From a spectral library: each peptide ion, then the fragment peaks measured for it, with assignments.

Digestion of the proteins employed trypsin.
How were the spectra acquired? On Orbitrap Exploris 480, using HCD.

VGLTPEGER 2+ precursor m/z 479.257
BEGIN PEAKS
(102.055 3) <imm. E>
(110.072 9)
(115.087 4)
(120.082 4)
(129.103 19) <a2+>
(130.087 3)
(141.067 3)
(143.084 2)
(147.113 10)
(157.098 10) <b2+>
(157.134 16)
(159.077 39)
(159.093 3)
(169.135 2)
(171.114 2)
(173.093 3)
(175.121 10) <y1+>
(181.098 2)
(185.130 13)
(187.072 39)
(187.145 4)
(197.131 2)
(201.089 6)
(213.090 3)
(215.141 9)
(219.150 2)
(225.162 4)
(240.135 3)
(242.187 5) <a3+>
(244.168 3)
(254.153 4) <internal GLT-H2O>
(258.111 10)
(258.143 3)
(270.184 7) <b3+>
(272.163 6) <internal GLT>
(275.210 10)
(294.145 16) <y5++>
(299.176 2)
(314.174 6)
(325.226 3)
(331.841 2)
(335.664 2) <y6-H2O++>
(342.230 2)
(344.669 7) <y6++>
(353.221 8) <b4-H2O+>
(361.186 8) <y3+>
(371.232 7) <b4+>
(385.213 3)
(386.752 15)
(387.154 4)
(388.295 5)
(402.877 2)
(403.211 3)
(404.225 2)
(420.717 7) <y8-H2O++>
(422.271 11)
(427.263 3)
(429.719 3) <y8++>
(448.702 3)
(459.332 13)
(463.713 3)
(470.246 6) <prec-H2O++>
(470.767 3)
(490.226 4) <y4+>
(498.296 2)
(532.273 4)
(535.285 3)
(551.293 3)
(570.263 4) <y5-NH3+>
(571.276 3)
(572.417 22)
(585.340 6)
(587.282 100) <y5+>
(604.328 2)
(643.315 2)
(644.302 5)
(657.367 2)
(660.346 2)
(661.313 10)
(666.460 2)
(683.447 4)
(688.331 38) <y6+>
(700.363 3)
(701.463 22)
(711.357 5)
(722.514 2)
(772.511 42)
(773.393 7)
(774.402 21)
(801.414 9) <y7+>
(840.417 3) <y8-H2O+>
(843.428 7)
(845.437 18)
(853.521 3)
(858.435 39) <y8+>
END PEAKS
Assignment confidence: confident

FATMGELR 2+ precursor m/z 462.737
BEGIN PEAKS
(101.072 12)
(102.056 3) <imm. E>
(104.054 8) <imm. M>
(110.072 3)
(111.469 2)
(120.082 51) <imm. F>
(129.103 14)
(131.119 3)
(136.077 4)
(143.119 7)
(147.115 5)
(157.098 3)
(159.077 3)
(166.067 2)
(171.113 4)
(175.120 18) <y1+>
(180.103 3)
(187.074 3)
(187.145 81)
(189.088 4)
(191.119 21) <a2+>
(197.130 3)
(201.126 6)
(205.101 4)
(213.088 7)
(215.140 19)
(217.083 5)
(219.090 3)
(219.114 13) <b2+>
(229.103 7)
(242.190 2)
(244.167 2)
(244.652 5)
(260.199 7)
(266.151 3)
(272.174 5)
(280.165 4)
(288.206 7) <y2+>
(302.152 2) <b3-H2O+>
(320.164 2) <b3+>
(342.186 5)
(360.197 2)
(380.197 6) <y7-H2O++>
(403.181 3)
(413.227 2)
(419.601 2)
(432.710 3)
(437.225 9)
(437.721 3)
(444.298 8)
(456.613 9)
(456.948 7)
(457.275 3)
(474.271 21) <y4+>
(488.293 21)
(493.767 54)
(501.181 3)
(507.298 4)
(518.207 44)
(520.296 3)
(521.290 3)
(528.336 3)
(538.296 4)
(542.288 5)
(551.279 28)
(552.293 4)
(556.275 4)
(559.329 17)
(563.843 5)
(572.360 3)
(578.294 4)
(586.800 100)
(593.334 4)
(594.334 4)
(605.313 17) <y5+>
(613.369 3)
(616.343 4)
(620.374 4)
(641.421 5)
(643.336 12)
(644.392 10)
(658.407 6)
(666.325 5)
(706.358 40) <y6+>
(715.433 7)
(716.341 4)
(728.351 11)
(730.284 38)
(745.378 8)
(759.385 4) <y7-H2O+>
(777.391 13) <y7+>
(810.432 6)
(827.521 3)
(829.351 4)
(856.417 7)
(873.447 3)
END PEAKS
Assignment confidence: confident

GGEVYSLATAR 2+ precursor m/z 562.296
BEGIN PEAKS
(101.072 9)
(102.056 17) <imm. E>
(104.054 4)
(110.072 6)
(115.051 23) <b2+>
(115.088 3)
(116.071 4)
(120.081 31)
(120.091 3)
(129.067 6)
(129.103 29)
(130.051 4)
(130.087 9)
(134.989 3)
(136.077 48) <imm. Y>
(143.119 5)
(145.098 5)
(147.114 17)
(171.115 3)
(173.093 3)
(175.121 11) <y1+>
(176.108 14)
(183.115 6)
(193.100 3)
(195.079 7)
(200.141 5)
(201.125 8)
(212.104 8)
(213.089 6)
(216.100 7) <a3+>
(218.151 26)
(221.131 19)
(229.120 3)
(230.116 9)
(231.115 15)
(233.132 2)
(235.147 3)
(237.754 3)
(240.100 8)
(241.084 4)
(244.095 42) <b3+>
(246.158 4) <y2+>
(249.127 8)
(258.111 10)
(265.119 4)
(286.143 3) <internal GEV>
(293.116 7)
(297.158 4)
(302.151 5)
(315.169 12) <a4+>
(331.235 10)
(343.164 9) <b4+>
(347.208 6) <y3+>
(362.137 5)
(374.215 3)
(404.149 5)
(407.159 4)
(418.244 22) <y4+>
(421.176 4)
(444.323 5)
(461.207 4)
(502.275 13)
(525.270 3) <y10-NH3++>
(531.330 18) <y5+>
(533.196 5)
(534.277 3)
(535.264 3)
(552.795 29)
(556.366 2)
(572.384 5)
(573.381 8)
(618.361 60) <y6+>
(633.321 22)
(643.349 3)
(648.337 2)
(660.267 5)
(661.265 10)
(683.410 4)
(685.410 2)
(701.430 6)
(702.428 13)
(746.395 7)
(747.385 3)
(758.375 5)
(763.419 4) <y7-H2O+>
(764.412 4)
(773.358 6)
(774.350 17)
(781.425 100) <y7+>
(781.606 5)
(783.471 7)
(803.424 23)
(864.490 4)
(865.489 20)
(874.464 34)
(880.498 18) <y8+>
(887.443 6)
(958.474 4)
(975.511 8)
(986.501 3)
END PEAKS
Assignment confidence: confident

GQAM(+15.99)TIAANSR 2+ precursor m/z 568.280
BEGIN PEAKS
(110.072 9)
(112.087 4) <imm. R-NH3>
(115.087 4)
(129.066 2)
(129.103 28)
(138.055 2)
(143.083 3)
(147.113 7)
(158.094 2) <a2+>
(169.062 4) <b2-NH3+>
(169.099 3)
(175.120 17) <y1+>
(182.095 2)
(186.088 13) <b2+>
(186.123 2)
(197.130 2)
(200.103 3)
(204.136 7)
(215.140 15)
(219.081 4)
(242.188 3)
(243.135 6)
(257.126 9) <b3+>
(262.152 75) <y2+>
(262.189 3)
(298.141 3)
(320.132 2)
(335.179 5)
(376.197 3) <y3+>
(382.696 19)
(391.207 12)
(431.219 5) <y8-H2O++>
(439.237 16)
(440.222 10) <y8++>
(443.737 3)
(447.227 5) <y4+>
(447.748 12)
(466.736 3) <y9-H2O++>
(475.261 3)
(488.249 27)
(490.761 2)
(493.280 6)
(495.780 5)
(496.760 5)
(499.245 2)
(504.292 36)
(510.268 4)
(513.308 3)
(518.269 26) <y5+>
(529.795 9)
(536.278 3)
(538.800 9)
(547.803 6)
(550.793 4)
(551.299 28)
(551.785 3)
(553.807 3)
(559.280 6) <prec-H2O++>
(559.810 100)
(560.301 63)
(614.338 3)
(622.288 7)
(627.324 14)
(631.356 15) <y6+>
(644.346 4)
(649.380 13)
(676.298 2)
(714.390 3) <y7-H2O+>
(721.376 3)
(732.403 22) <y7+>
(746.432 2)
(751.335 13)
(764.389 16)
(781.411 4)
(815.440 4) <y8-CH4SO+>
(847.480 10)
(857.462 3)
(875.478 66)
(877.470 10)
(879.432 17) <y8+>
(886.480 10) <y9-CH4SO+>
(887.467 4)
(932.467 4) <y9-H2O+>
(934.520 3)
(944.495 5)
(950.471 9) <y9+>
(951.491 4)
(962.507 9)
(979.532 5)
(980.520 11)
(992.511 4)
END PEAKS
Assignment confidence: fairly confident

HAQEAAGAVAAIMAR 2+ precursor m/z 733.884
BEGIN PEAKS
(102.056 4) <imm. E>
(104.507 4)
(110.072 70) <imm. H>
(120.082 5)
(129.103 23)
(136.076 8)
(138.067 4)
(139.856 4)
(143.119 6)
(175.120 18) <y1+>
(181.110 26) <a2+>
(183.077 4)
(183.113 4)
(185.166 30)
(187.145 6)
(200.104 6) <internal AQ>
(201.125 5)
(209.104 100) <b2+>
(209.131 3)
(212.104 6)
(213.161 26)
(215.140 4)
(229.122 4)
(235.121 6)
(246.159 4) <y2+>
(261.161 4)
(265.158 3)
(297.121 5)
(315.133 5)
(319.153 30) <b3-H2O+>
(329.147 4) <internal AQE>
(337.163 15) <b3+>
(342.206 15)
(377.198 7) <y3+>
(390.209 5)
(413.240 9)
(422.249 15)
(438.211 5) <a4+>
(453.729 3) <b10++>
(460.292 9)
(466.207 22) <b4+>
(470.776 33)
(489.246 5) <b11++>
(490.288 4) <y4+>
(499.294 3)
(509.248 6) <a5+>
(527.285 4)
(527.797 4)
(537.247 20) <b5+>
(559.361 15)
(561.314 7) <y5+>
(563.320 12)
(563.813 5)
(580.286 4) <a6+>
(603.855 5)
(608.279 18) <b6+>
(618.830 7)
(619.334 12)
(621.325 3) <y13-NH3++>
(627.837 25)
(628.331 13)
(632.359 15) <y6+>
(633.350 4)
(665.308 4) <b7+>
(677.371 7)
(682.854 6)
(706.428 29)
(716.373 19)
(724.880 33) <prec-H2O++>
(725.390 47)
(731.431 13) <y7+>
(736.339 7) <b8+>
(802.460 10) <y8+>
(835.416 8) <b9+>
(843.491 14)
(859.490 51) <y9+>
(906.459 4) <b10+>
(923.515 3)
(930.525 50) <y10+>
(939.459 4)
(940.294 3)
(940.542 91)
(944.432 5)
(945.438 6)
(965.517 4)
(977.477 8) <b11+>
(1001.563 47) <y11+>
(1007.534 5)
(1054.575 21)
(1078.585 4)
(1090.566 8) <b12+>
(1113.615 3)
(1125.621 16)
(1130.604 50) <y12+>
(1237.646 3)
(1240.650 6) <y13-H2O+>
(1241.641 16) <y13-NH3+>
(1254.662 25)
(1258.665 91) <y13+>
(1329.708 38) <y14+>
END PEAKS
Assignment confidence: confident

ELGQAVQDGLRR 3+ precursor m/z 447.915
BEGIN PEAKS
(104.054 21)
(110.072 12)
(120.081 48)
(129.103 41)
(130.086 11)
(136.077 13)
(141.066 7)
(143.119 13)
(147.114 17)
(157.303 9)
(172.836 7)
(173.129 7)
(173.261 7)
(175.089 11)
(175.120 27) <y1+>
(186.088 20) <internal GQ>
(188.387 8)
(197.130 26)
(215.140 28) <a2+>
(251.169 22) <y4++>
(299.173 11) <internal LGQ>
(355.856 14)
(372.708 17) <y6++>
(401.212 8)
(422.242 41) <y7++>
(441.885 10)
(457.764 67) <y8++>
(501.332 10) <y4+>
(513.282 22) <y9-NH3++>
(521.797 13) <y9++>
(527.991 8)
(532.785 13)
(541.792 24) <y10-NH3++>
(550.305 100) <y10++>
(562.285 24)
(628.356 9)
(650.398 9)
(748.380 11)
(765.420 30)
(781.393 11)
END PEAKS
Assignment confidence: confident